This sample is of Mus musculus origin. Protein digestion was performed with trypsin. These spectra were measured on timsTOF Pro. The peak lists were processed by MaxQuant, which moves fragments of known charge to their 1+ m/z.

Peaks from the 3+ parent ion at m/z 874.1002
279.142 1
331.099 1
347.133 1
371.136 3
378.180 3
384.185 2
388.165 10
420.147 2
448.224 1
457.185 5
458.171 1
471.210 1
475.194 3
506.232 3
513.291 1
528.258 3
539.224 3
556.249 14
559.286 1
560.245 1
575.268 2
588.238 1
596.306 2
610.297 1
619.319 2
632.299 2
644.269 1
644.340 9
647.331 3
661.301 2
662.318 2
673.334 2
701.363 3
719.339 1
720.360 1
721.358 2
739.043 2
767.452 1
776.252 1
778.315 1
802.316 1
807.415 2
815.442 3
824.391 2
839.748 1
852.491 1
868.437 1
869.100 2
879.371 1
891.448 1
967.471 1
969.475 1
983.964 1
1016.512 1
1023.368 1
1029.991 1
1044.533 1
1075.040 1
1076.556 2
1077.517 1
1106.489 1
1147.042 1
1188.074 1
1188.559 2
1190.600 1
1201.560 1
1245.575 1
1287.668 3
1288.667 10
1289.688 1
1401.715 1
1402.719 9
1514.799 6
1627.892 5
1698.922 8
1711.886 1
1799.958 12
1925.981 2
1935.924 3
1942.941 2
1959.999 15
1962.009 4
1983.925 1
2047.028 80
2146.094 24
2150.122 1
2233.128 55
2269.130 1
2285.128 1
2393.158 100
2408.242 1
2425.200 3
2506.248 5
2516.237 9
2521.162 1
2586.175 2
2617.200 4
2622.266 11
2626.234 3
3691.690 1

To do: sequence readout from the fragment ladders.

The neutral mass is 2619.279 Da for the 3+ precursor at m/z 874.1002.

Reading from the C-terminal end, the y series starts at water plus a proton (19.018):
y? 378.180: +359.162 = an unassigned stretch
y? 506.232: +128.052 = Q
y? 619.319: +113.087 = L/I
y? 720.360: +101.041 = T
y? 1190.600: +470.240 = an unassigned stretch
y? 1287.668: +97.068 = P
y? 1401.715: +114.047 = N
y? 1514.799: +113.084 = L/I
y? 1627.892: +113.093 = L/I
y? 1698.922: +71.030 = A
y? 1799.958: +101.036 = T
y? 1959.999: +160.041 = C(+57.02)
y? 2047.028: +87.029 = S
y? 2146.094: +99.066 = V
y? 2233.128: +87.034 = S
y? 2393.158: +160.030 = C(+57.02)
y? 2506.248: +113.090 = L/I
Mass difference, last y ion to MH+: 114.04 = N

Reading the b ions from the N-terminus, with a proton (1.007) as the start:
b? 388.165: +387.158 = an unassigned stretch
b? 475.194: +87.029 = S
b? 661.301: +186.107 = a gap (could be S + V, in either order)
b? 1106.489: +445.188 = an unassigned stretch

Reading, N- to C-terminus: NLC[Carbamidomethyl]SVSC[Carbamidomethyl]TALLNP<gap 470.240>TLQ<gap 359.162> (unresolved stretches are given as masses). Leu and Ile weigh the same, so both are written L.

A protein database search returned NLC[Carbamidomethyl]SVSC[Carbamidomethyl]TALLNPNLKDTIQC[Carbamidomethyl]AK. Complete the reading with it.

The gap of 470.240 is NLKD, calculated 470.249.
The gap of 359.162 is C[Carbamidomethyl]AK, calculated 359.163.
The peptide's calculated mass is 2619.282 Da.

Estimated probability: 99%
Explained peaks: 371.136: b3-NH3+ | 378.180: y3+ | 388.165: b3+ | 457.185: b4-H2O+ | 458.171: b4-NH3+ | 475.194: b4+ | 506.232: y4+ | 556.249: b5-H2O+ | 619.319: y5+ | 644.269: b6-NH3+ | 644.340: y11++ | 661.301: b6+ | 701.363: y12++ | 720.360: y6+ | 868.437: precursor-NH3+++ | 1106.489: b10+ | 1188.074: y21-H2O++ | 1188.559: y21-NH3++ | 1190.600: y10+ | 1201.560: b11-H2O+ | 1287.668: y11+ | 1401.715: y12+ | 1514.799: y13+ | 1627.892: y14+ | 1698.922: y15+ | 1799.958: y16+ | 1942.941: y17-NH3+ | 1959.999: y17+ | 2047.028: y18+ | 2146.094: y19+ | 2233.128: y20+ | 2393.158: y21+ | 2506.248: y22+